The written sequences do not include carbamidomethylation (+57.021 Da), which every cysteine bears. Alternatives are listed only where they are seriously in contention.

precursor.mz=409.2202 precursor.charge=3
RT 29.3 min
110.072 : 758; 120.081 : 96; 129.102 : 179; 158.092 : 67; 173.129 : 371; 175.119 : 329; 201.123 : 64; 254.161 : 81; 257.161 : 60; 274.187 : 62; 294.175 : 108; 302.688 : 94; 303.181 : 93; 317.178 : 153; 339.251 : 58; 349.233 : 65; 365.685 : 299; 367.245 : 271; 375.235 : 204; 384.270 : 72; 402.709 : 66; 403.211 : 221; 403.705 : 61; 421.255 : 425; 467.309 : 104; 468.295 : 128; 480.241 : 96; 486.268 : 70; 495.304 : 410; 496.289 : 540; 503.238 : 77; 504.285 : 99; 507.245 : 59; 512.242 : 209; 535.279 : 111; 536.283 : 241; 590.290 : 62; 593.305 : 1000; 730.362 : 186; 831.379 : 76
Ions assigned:
m/z 110.07: imm(H)
m/z 120.08: imm(F)
m/z 158.09: y1-NH3+
m/z 175.12: y1+
m/z 254.16: b2+
m/z 257.16: y2-NH3+
m/z 274.19: y2+
m/z 317.18: b5++
m/z 339.25: a3+
m/z 349.23: b3-H2O+
m/z 365.69: y6++
m/z 367.25: b3+
m/z 421.26: y3+
m/z 468.30: a4+
m/z 496.29: b4+
m/z 535.28: y9++
m/z 536.28: y4+
m/z 593.31: y5+
m/z 730.36: y6+
Candidates:
- RPIQ[Deamidated]HGDFVR [0.98]
Organism: Homo sapiens | Precursor neutral mass: 1224.639 Da | Residues the ladder does not order: none

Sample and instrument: Sample from Homo sapiens. Proteins were digested with trypsin. Fragmentation technique: HCD.